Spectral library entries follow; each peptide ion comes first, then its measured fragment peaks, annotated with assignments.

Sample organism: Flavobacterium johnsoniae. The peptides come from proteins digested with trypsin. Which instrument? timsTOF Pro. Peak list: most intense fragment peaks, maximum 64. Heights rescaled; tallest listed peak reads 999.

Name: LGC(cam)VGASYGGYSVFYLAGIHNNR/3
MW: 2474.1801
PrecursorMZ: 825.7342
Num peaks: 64
303.146 41 a3
311.141 23 FY internal
331.141 203 b3
339.199 227
343.161 29
388.165 86 C(cam)VGA internal
391.212 40 y7²⁺
396.225 66
402.210 123
430.210 87 b4
445.187 35
446.200 33
459.203 34
459.238 67 a5
467.262 43
487.231 32 b5
495.234 24
502.234 26
510.205 37
540.263 176 y4
542.270 42
558.272 71 b6
627.289 71 b7-H2O
645.299 68 b7
653.351 74 y5
663.362 24
696.295 26
697.277 24
699.336 26
710.326 26
710.369 310 y6
743.299 37
756.377 27
763.346 37
767.320 26
769.365 61
777.897 43
781.407 221 y7
788.377 31
811.404 26
834.420 256 y15²⁺
894.489 124 y8
916.957 124
994.979 140 y18²⁺
996.021 24
1004.454 30
1057.546 214 y9
1085.475 27 b11
1154.485 37 b12-H2O
1204.626 132 y10
1524.735 79
1610.804 71 y14
1648.859 59
1652.806 110
1667.828 334 y15
1830.900 224 y16
1917.926 390 y17
2027.979 88 y19-H2O
2045.984 999 y19
2128.035 76 y20-NH3
2145.058 269 y20
2362.118 64 y22
2456.156 89
2475.195 247 parent
ID confidence: 99%